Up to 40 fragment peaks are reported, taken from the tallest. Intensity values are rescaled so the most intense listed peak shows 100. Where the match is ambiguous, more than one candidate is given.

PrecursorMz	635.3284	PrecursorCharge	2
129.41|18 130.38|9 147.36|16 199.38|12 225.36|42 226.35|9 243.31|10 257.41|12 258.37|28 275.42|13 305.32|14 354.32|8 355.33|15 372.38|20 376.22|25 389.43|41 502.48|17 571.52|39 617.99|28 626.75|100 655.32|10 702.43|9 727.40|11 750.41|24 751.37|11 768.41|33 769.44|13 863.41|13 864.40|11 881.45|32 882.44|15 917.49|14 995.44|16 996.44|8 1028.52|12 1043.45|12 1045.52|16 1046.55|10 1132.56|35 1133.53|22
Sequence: HSQNTSLINQK
Assignment confidence: firm
Formula: C52H88N18O19 | Theoretical neutral mass: 1268.6473 Da | Matched intensity: 64% | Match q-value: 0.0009 | Order not shown by the fragments: N4-T5
Labelled peaks: 626.75 prec-H2O^2+, 225.36 b(2), 389.43 y(3), 1132.56 y(10), 768.41 b(7), 881.45 b(8), 750.41 b(7)-H2O, 1133.53 y(10) isotope, 502.48 y(4), 1045.52 y(9), 147.36 y(1), 995.44 b(9), 882.44 b(8) isotope, 917.49 y(8), 275.42 y(2), 863.41 b(8)-H2O, 769.44 b(7) isotope, 1028.52 y(9)-NH3, 655.32 b(6), 1046.55 y(9) isotope, 702.43 y(6), 996.44 b(9) isotope

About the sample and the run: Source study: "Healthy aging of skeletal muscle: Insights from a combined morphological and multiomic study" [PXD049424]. Source organism: Homo sapiens. Conditions of this sample: material: skeletal muscle biopsy; clinical group: healthy (no neuromuscular disorder); extract: whole tissue protein lysate, tryptic digest. Cleaved with trypsin. Setup: Orbitrap Fusion Lumos, HCD. Fragment tolerance: 0.5 m/z.